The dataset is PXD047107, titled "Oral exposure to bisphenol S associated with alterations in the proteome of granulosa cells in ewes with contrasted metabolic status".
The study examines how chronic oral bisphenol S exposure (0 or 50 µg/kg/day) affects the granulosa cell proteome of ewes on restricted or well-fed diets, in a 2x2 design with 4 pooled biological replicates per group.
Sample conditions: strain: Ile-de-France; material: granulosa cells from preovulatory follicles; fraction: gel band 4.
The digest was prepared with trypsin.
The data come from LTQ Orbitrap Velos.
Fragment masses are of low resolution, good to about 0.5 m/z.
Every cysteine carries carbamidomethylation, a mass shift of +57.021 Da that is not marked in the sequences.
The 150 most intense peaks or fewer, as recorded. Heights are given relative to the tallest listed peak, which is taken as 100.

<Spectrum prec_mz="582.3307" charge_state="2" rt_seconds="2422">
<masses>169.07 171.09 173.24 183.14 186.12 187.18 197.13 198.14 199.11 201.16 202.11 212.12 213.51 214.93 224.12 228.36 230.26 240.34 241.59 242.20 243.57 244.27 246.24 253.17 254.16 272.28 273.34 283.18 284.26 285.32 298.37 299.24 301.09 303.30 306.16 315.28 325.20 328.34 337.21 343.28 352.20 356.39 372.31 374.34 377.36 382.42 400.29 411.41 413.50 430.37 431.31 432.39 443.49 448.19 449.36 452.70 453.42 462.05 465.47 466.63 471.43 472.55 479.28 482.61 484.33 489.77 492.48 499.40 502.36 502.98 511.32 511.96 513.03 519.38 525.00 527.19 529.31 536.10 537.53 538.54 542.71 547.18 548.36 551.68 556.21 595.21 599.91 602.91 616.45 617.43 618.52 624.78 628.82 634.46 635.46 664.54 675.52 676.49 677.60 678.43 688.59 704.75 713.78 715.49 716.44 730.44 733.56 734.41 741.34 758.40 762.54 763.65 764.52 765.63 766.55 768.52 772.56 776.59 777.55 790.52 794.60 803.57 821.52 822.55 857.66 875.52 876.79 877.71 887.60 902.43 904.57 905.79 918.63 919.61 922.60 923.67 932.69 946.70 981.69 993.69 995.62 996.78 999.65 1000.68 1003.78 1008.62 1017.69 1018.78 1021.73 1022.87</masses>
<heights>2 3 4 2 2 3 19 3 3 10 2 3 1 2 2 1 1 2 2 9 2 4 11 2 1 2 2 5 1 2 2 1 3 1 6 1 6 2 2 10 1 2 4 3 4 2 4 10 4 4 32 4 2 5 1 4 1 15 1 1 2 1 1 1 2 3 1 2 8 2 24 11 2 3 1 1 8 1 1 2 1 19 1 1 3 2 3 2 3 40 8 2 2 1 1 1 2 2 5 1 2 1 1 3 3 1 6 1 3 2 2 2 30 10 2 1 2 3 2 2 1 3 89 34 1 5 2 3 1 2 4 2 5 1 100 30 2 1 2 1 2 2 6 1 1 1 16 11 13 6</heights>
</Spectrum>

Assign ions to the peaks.
246.24: y2
374.34: y3
431.31: y4
617.43: y5
764.52: y6
821.52: y7
411.41: y7^2
922.60: y8
462.05: y8^2
1021.73: y9
511.32: y9^2
242.20: b3
343.28: b4
400.29: b5
733.56: b7
918.63: b9
1017.69: b10
356.39: y3-H2O
904.57: y8-H2O
502.36: y9-H2O^2
325.20: b4-H2O
529.31: b6-H2O
715.49: b7-H2O
999.65: b10-H2O
372.31: a5
519.38: a6
547.18: y10^2 or b6
432.39: y4 13C
618.52: y5 13C
734.41: b7 13C
765.63: y6 13C
822.55: y7 13C
919.61: b9 13C
923.67: y8 13C
1000.68: b10-H2O 13C
1018.78: b10 13C
1022.87: y9 13C

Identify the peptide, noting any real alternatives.
AAVTGFWGKVK (confidence 0.99)